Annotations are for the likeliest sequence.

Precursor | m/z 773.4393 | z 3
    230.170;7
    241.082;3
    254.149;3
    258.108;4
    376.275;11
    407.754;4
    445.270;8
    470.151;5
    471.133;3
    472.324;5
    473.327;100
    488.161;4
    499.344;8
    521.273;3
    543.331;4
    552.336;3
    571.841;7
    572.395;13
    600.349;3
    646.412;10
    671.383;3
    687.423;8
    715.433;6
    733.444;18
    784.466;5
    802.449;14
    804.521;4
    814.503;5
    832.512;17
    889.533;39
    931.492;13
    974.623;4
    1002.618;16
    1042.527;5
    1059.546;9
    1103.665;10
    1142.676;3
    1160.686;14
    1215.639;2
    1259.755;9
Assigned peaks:
473.327  y2
889.533  b7
733.444  b5
832.512  b6
1002.618  b8
802.449  y5
1160.686  b10
931.492  y6
572.395  y3
376.275  y1
1103.665  b9
646.412  b4
1259.755  b11
1059.546  y7
687.423  y4
499.344  b3
230.170  cleaved tag
715.433  b5-H2O
1042.527  y7-NH3
814.503  b6-H2O
488.161  int QEDD
804.521  a6
258.108  int QE
974.623  a8
1142.676  b10-H2O
521.273  y7-H2O^2+
1215.639  y9
Proposed sequence: (tmt)-VGIFSVGLTGVQEDDVPK(tmt) [99%]
Calculated monoisotopic mass: 2317.2935 Da
Precursor error: +1.1 ppm
Matched intensity: 86%
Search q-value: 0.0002
Species: Chaetomium thermophilum
Order taken from the database: V1-I3

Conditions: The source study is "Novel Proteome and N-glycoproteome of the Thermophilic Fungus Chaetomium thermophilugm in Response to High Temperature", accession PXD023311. organism=Thermochaetoides thermophila. Sample details: strain: CGMCC 3.17990; material: mycelium; medium: CCM medium; time: 3 days growth; temperature: 30, 50 and 55 °C mixed in one TMT set; fraction: 3. The digesting enzyme was trypsin. Spectra from Q Exactive Plus, fragmentation method HCD.